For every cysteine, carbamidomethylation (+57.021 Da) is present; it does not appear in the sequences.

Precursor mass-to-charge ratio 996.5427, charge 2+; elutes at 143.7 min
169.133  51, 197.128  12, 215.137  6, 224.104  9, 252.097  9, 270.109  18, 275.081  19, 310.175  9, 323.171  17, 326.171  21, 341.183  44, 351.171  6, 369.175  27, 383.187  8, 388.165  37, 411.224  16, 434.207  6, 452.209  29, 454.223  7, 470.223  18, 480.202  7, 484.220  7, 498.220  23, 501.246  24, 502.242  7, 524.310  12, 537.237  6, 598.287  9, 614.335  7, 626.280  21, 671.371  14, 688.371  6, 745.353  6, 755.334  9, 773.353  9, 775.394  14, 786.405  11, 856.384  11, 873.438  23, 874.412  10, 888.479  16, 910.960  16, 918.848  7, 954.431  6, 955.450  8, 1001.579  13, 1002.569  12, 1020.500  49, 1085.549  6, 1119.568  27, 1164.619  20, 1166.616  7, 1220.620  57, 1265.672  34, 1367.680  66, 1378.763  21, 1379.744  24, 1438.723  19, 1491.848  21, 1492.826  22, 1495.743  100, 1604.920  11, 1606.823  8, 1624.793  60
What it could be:
* NCLLLLTYLISELEAAR [confident, 99%]
Modifications: only the fixed ones
Chemical formula: C89H150N22O27S
Error: -2.7 ppm
Share of listed intensity explained: 20%
Measured neutral mass: 1991.071 Da
Fragment assignments:
169.133  51 [n/a], 197.128  12 [n/a], 215.137  6 [n/a], 224.104  9 [n/a], 252.097  9 [n/a], 270.109  18 [n/a], 275.081  19 [b2], 310.175  9 [n/a], 323.171  17 [n/a], 326.171  21 [n/a], 341.183  44 [n/a], 351.171  6 [n/a], 369.175  27 [n/a], 383.187  8 [n/a], 388.165  37 [b3], 411.224  16 [n/a], 434.207  6 [n/a], 452.209  29 [n/a], 454.223  7 [n/a], 470.223  18 [n/a], 480.202  7 [n/a], 484.220  7 [b4-NH3], 498.220  23 [n/a], 501.246  24 [b4], 502.242  7 [n/a], 524.310  12 [n/a], 537.237  6 [n/a], 598.287  9 [n/a], 614.335  7 [b5], 626.280  21 [n/a], 671.371  14 [n/a], 688.371  6 [y6], 745.353  6 [n/a], 755.334  9 [n/a], 773.353  9 [n/a], 775.394  14 [y7], 786.405  11 [n/a], 856.384  11 [n/a], 873.438  23 [n/a], 874.412  10 [n/a], 888.479  16 [y8], 910.960  16 [n/a], 918.848  7 [n/a], 954.431  6 [n/a], 955.450  8 [n/a], 1001.579  13 [y9], 1002.569  12 [n/a], 1020.500  49 [n/a], 1085.549  6 [n/a], 1119.568  27 [n/a], 1164.619  20 [y10], 1166.616  7 [n/a], 1220.620  57 [n/a], 1265.672  34 [y11], 1367.680  66 [n/a], 1378.763  21 [y12], 1379.744  24 [n/a], 1438.723  19 [n/a], 1491.848  21 [y13], 1492.826  22 [n/a], 1495.743  100 [n/a], 1604.920  11 [y14], 1606.823  8 [n/a], 1624.793  60 [n/a]

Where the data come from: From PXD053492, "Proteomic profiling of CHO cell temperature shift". The sample was obtained from Cricetulus griseus. Recorded for this sample: strain: CHO-K1 (monoclonal antibody producing); material: cells; medium: SFM-II; treatment: temperature shift to 31 °C. The protease here was trypsin. Instrument: Orbitrap Eclipse, HCD.